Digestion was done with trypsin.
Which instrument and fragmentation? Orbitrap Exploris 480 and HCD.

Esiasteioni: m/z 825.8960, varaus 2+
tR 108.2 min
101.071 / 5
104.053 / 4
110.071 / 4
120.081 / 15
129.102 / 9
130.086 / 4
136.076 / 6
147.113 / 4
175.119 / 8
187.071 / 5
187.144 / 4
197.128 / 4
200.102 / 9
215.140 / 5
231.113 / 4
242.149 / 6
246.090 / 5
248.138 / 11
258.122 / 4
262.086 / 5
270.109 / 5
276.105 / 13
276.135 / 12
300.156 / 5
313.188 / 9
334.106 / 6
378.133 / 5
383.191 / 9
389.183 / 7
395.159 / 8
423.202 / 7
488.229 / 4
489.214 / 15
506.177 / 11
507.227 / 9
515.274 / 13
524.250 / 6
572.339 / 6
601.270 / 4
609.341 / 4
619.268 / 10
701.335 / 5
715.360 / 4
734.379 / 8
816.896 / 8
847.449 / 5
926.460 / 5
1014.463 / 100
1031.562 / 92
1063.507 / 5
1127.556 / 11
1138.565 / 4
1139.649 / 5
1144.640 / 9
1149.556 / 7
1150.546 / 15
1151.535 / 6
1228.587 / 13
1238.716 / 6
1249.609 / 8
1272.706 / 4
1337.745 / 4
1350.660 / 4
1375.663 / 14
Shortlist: {"QFFTLPSEGEPGWR": 0.99}
Modifications: none
Elemental formula: C77H107N19O22
Calculated mass: 1649.7838 Da
Intensity explained: 39%
Measured neutral mass: 1649.777 Da
Assignments: 1014.463 (y9), 120.081 (Imm-F), 1375.663 (y12), 515.274 (y4), 1228.587 (y11), 276.135 (b2), 1127.556 (y10), 248.138 (a2), 507.227 (b4-NH3), 816.896 (p-H2O^2+), 734.379 (b6), 175.119 (y1), 423.202 (b3), 524.250 (b4), 701.335 (y6), 101.071 (a1), 258.122 (b2-H2O)